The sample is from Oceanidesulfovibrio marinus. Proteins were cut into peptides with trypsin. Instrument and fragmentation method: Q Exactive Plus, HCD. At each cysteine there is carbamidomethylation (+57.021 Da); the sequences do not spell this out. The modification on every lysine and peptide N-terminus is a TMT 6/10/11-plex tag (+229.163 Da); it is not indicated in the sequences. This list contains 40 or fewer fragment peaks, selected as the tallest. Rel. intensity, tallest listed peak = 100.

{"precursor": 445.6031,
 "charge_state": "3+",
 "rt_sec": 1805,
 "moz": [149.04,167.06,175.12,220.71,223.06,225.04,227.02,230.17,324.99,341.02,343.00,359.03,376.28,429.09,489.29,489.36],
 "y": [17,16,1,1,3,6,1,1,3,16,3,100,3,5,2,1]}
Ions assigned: 376.28 y1 +K | 489.36 y2 +L | 489.29 b3 +TGT | 230.17 cleaved tag
Peptide: TGTIEDLK
Estimated probability: 90%
Other possibilities: none
Formula: C53[13C]8H105N11[15N]2O19
Precursor error: +1.2 ppm
Backbone bonds with an ion: 3 of 7
Protein match: C4-dicarboxylate ABC transporter substrate-binding protein (DQK91_12090, A0A6P1ZIV7)
Protein's organism: Oceanidesulfovibrio marinus
Neutral mass: 1333.787 Da
Residues whose order the peaks leave open: T1-T3, I4-D6